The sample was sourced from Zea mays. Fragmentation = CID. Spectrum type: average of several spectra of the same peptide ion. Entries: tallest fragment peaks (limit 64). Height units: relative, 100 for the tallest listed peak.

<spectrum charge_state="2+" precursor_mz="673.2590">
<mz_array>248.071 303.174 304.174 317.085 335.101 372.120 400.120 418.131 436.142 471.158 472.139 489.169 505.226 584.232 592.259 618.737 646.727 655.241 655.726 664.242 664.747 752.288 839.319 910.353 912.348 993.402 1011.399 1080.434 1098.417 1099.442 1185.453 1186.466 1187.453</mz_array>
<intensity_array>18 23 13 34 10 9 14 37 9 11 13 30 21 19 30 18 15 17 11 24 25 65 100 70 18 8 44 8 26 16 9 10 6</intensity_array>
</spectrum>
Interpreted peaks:
| m/z | ion |
|---|---|
| 303.174 | y2 |
| 505.226 | y4 |
| 592.259 | y5 |
| 752.288 | y6 |
| 839.319 | y7 |
| 910.353 | y8 |
| 1011.399 | y9 |
| 1098.417 | y10 |
| 1185.453 | y11 |
| 248.071 | b2 |
| 335.101 | b3 |
| 436.142 | b4 |
| 993.402 | y9-H2O |
| 1080.434 | y10-H2O |
| 584.232 | y11-H2O++ |
| 317.085 | b3-H2O |
| 418.131 | b4-H2O |
| 489.169 | b5-H2O |
| 664.242 | precursor-H2O++ |
| 664.747 | precursor-NH3++ |
| 1186.466 | y11 iso1 |
| 1187.453 | y11 iso2 |
Best candidate: C[+57.0215]SSTASC[+57.0215]SSDQR [secure]
Modified residues: carbamidomethylation on C1 and carbamidomethylation on C7
Elemental formula: C47H80N18O24S2
Share of listed intensity explained: 80%